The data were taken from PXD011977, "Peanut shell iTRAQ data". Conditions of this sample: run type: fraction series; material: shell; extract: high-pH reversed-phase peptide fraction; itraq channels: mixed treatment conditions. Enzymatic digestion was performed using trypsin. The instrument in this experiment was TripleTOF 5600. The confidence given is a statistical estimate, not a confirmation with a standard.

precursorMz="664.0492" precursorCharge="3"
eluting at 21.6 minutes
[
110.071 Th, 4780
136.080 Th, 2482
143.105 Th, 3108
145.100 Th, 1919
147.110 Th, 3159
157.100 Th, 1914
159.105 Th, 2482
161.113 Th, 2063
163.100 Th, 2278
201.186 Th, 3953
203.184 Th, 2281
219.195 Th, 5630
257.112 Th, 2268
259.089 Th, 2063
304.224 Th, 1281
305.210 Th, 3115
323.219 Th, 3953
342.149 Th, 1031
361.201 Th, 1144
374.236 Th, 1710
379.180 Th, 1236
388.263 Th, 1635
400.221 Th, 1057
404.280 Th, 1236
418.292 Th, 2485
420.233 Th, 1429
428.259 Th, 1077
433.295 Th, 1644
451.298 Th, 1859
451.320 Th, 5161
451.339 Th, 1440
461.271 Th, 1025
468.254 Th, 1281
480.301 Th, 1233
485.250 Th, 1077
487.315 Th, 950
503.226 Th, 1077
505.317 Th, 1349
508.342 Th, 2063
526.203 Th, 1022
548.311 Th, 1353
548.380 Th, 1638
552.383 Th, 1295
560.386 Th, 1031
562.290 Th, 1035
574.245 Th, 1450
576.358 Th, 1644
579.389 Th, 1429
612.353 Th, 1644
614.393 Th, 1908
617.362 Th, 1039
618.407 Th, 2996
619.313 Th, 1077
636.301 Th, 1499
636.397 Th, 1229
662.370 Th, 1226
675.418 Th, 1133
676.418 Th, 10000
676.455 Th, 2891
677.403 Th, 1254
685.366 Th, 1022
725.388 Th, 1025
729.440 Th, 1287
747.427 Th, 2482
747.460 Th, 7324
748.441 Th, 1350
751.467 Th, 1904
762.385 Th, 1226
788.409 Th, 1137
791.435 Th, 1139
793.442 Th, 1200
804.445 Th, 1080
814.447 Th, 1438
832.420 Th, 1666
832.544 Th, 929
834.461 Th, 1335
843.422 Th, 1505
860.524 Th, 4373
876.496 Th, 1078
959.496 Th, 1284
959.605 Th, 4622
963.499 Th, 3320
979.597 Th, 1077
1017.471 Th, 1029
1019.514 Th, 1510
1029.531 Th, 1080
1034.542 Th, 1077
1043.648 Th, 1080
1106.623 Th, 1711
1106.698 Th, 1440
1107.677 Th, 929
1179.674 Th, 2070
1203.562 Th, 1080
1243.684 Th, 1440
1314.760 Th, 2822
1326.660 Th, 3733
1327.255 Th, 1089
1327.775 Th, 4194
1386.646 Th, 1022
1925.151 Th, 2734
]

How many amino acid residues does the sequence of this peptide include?
A total of 13 residues.

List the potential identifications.
(itraq8)-LSIEIVM(ox)HAPAGK(itraq8) (almost certain)

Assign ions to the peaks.
676.418 = y4 | 747.460 = b4 | 451.320 = y1 | 110.071 = imm H | 959.605 = b6 | 860.524 = b5 | 305.210 = tag ion | 618.407 = b3 | 1314.760 = b9 | 418.292 = b1 | 508.342 = y2 | 1106.623 = b7 | 374.236 = y5²⁺ | 1243.684 = b8 | 505.317 = b2 | 729.440 = b4-H2O | 487.315 = b2-H2O | 832.544 = a5

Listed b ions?
b1, b2, b3, b4, b5, b6, b7, b8 and b9.